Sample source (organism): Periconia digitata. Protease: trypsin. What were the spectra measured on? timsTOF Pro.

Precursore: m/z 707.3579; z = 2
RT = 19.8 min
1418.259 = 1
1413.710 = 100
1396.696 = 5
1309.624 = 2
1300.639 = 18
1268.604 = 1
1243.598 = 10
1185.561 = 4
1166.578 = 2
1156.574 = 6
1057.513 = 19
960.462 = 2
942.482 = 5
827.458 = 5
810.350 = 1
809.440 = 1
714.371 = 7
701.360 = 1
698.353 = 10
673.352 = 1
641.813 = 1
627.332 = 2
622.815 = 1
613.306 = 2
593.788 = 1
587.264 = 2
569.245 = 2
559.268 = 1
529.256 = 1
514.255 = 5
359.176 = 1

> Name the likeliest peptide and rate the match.
IGSVDDLSLHETK
Reliability: very strong
Not ruled out: none found

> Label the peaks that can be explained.
514.255 -> y4, 529.256 -> y9^2+, 559.268 -> a6, 569.245 -> b6-H2O, 587.264 -> b6, 613.306 -> y11-H2O^2+, 627.332 -> y5, 641.813 -> y12-H2O^2+, 698.353 -> parent-H2O^2+, 714.371 -> y6, 809.440 -> y7-H2O, 827.458 -> y7, 942.482 -> y8, 1057.513 -> y9, 1156.574 -> y10, 1166.578 -> b11, 1243.598 -> y11, 1300.639 -> y12, 1413.710 -> parent

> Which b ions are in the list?
b6 and b11.

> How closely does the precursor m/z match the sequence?
Using the theoretical m/z of 707.3646, one obtains an error of -9.5 ppm.

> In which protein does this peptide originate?
CENP-V/GFA domain-containing protein (PDIGIT_LOCUS9415, A0A9W4XLF9), residues 133 to 145.